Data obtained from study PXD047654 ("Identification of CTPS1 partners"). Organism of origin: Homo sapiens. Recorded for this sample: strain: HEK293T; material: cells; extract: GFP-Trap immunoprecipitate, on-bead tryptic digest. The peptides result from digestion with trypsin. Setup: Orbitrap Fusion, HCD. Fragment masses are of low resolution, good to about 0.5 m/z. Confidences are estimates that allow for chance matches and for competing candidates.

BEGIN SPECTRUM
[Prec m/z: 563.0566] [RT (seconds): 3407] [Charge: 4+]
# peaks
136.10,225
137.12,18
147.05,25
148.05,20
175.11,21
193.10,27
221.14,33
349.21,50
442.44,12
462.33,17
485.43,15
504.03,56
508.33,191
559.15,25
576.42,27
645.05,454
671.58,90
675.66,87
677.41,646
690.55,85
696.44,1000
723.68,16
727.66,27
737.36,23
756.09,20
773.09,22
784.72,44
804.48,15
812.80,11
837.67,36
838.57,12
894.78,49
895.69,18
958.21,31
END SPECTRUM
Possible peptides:
1. YGPPVRTEYRLIVENLSSR | high, 99%
Modifications: none
Molecular formula: C100H161N29O30
Share of listed intensity explained: 79%
Backbone bonds with an ion: 10 of 18
From protein: Serine/arginine-rich splicing factor 6 (SRSF6, Q13247)
Residues: 102-120
Residues whose order the peaks leave open: P4-E8, Y9-I12
Matched peaks: 175.11 y1, 349.21 y3, 462.33 y4, 576.42 y5, 804.48 y7, 675.66 y11 2+, 645.05 y16 3+, 677.41 y17 3+, 696.44 y18 3+, 221.14 b2, 773.09 b13 2+, 837.67 b14 2+, 894.78 b15 2+, 193.10 a2, 136.10 imm. Y